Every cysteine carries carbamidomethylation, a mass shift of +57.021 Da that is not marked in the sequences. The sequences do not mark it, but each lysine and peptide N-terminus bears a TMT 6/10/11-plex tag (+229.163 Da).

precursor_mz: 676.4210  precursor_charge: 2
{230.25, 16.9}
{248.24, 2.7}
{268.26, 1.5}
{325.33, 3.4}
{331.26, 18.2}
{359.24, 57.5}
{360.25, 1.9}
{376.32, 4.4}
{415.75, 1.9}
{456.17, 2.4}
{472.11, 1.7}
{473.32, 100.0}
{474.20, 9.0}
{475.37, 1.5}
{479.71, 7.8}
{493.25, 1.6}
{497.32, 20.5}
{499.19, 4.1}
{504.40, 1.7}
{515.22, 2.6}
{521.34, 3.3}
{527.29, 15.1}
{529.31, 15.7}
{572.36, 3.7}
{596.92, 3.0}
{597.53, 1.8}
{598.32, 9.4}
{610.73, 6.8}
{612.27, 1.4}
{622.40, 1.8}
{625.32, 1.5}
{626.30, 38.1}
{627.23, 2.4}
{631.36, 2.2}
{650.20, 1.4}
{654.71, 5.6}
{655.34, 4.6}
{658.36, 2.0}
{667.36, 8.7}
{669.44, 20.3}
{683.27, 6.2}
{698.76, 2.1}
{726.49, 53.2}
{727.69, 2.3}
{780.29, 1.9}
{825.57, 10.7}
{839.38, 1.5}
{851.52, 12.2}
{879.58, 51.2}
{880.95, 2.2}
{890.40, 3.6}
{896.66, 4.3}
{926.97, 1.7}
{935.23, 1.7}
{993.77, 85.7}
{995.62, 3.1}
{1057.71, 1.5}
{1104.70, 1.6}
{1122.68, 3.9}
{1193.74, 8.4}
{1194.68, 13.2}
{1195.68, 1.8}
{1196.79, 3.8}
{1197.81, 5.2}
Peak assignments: [(376.32, "y1"), (473.32, "y2"), (572.36, "y3"), (669.44, "y4"), (726.49, "y5"), (825.57, "y6"), (896.66, "y7"), (993.77, "y8"), (497.32, "y8(2+)"), (359.24, "b1"), (527.29, "b3"), (626.30, "b4"), (683.27, "b5"), (879.58, "b7"), (331.26, "a1"), (499.19, "a3"), (598.32, "a4"), (655.34, "a5"), (851.52, "a7"), (667.36, "precursor-H2O(2+)"), (360.25, "b1 isotope"), (474.20, "y2 isotope"), (627.23, "b4 isotope")]
Potential peptides: {"EPAVGPVPK": "99%"}
Chemical formula: C57[13C]8H108N12[15N]2O16 | Calculated monoisotopic mass: 1350.8277 Da | Cleavages seen: 8 of 8 | From protein: Battenin (PAPYR_4760, A0ABQ8ULC4) | Observed mass: 1350.827 Da | Residues whose order the peaks leave open: none

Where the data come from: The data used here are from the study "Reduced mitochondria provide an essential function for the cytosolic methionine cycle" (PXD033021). Biological source: Paratrimastix pyriformis. Conditions of this sample: material: cells; tmt channels: differential centrifugation subcellular fractions (LOPIT). Protease used: trypsin. Instrument = Orbitrap Fusion; fragmentation = CID. The fragment scans are low resolution (about ±0.5 m/z).